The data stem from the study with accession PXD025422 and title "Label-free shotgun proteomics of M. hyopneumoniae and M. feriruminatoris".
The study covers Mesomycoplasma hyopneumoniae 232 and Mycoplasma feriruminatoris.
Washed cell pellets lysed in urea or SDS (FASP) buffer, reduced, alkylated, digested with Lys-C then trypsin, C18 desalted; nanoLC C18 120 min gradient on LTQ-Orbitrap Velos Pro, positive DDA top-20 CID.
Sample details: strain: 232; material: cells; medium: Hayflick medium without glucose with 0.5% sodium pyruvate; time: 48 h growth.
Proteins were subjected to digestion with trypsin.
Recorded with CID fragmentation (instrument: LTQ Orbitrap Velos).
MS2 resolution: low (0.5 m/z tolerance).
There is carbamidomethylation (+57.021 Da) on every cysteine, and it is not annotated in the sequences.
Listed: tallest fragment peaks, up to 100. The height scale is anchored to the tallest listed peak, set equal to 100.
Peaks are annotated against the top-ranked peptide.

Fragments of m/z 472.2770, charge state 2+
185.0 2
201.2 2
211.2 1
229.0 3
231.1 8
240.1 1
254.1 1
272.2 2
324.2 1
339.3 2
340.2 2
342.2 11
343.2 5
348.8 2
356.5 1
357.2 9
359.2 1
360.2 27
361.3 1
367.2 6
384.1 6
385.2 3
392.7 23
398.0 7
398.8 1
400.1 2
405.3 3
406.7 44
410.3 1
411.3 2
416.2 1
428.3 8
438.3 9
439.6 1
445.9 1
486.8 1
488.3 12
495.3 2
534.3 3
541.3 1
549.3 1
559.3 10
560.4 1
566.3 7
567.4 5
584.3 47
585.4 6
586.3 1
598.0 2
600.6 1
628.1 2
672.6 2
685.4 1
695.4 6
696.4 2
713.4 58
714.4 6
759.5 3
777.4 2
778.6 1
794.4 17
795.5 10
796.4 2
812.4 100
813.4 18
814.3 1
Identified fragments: 185.0 (b2), 231.1 (y2), 342.2 (y3-H2O), 357.2 (a4), 360.2 (y3), 361.3 (y3 iso1), 367.2 (b4-H2O), 385.2 (b4), 428.3 (a5), 438.3 (b5-H2O), 488.3 (y4), 559.3 (y5), 560.4 (y5 iso1), 566.3 (b6-H2O), 584.3 (b6), 585.4 (b6 iso1), 695.4 (b7-H2O), 713.4 (b7), 714.4 (b7 iso1), 759.5 (y7), 794.4 (b8-H2O), 795.5 (b8-H2O iso1), 812.4 (b8)
Putative peptide: IASLAQEVL
Match probability: 99%
Modifications: none | Elemental formula: C42H74N10O14 | Calculated monoisotopic mass: 942.5386 Da | Matched intensity: 69% | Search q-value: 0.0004 | Protein: Large ribosomal subunit protein uL14 (rplN, Q601K4) | Location: 114-122 | Taxon: Mesomycoplasma hyopneumoniae | Precursor neutral mass: 942.539 Da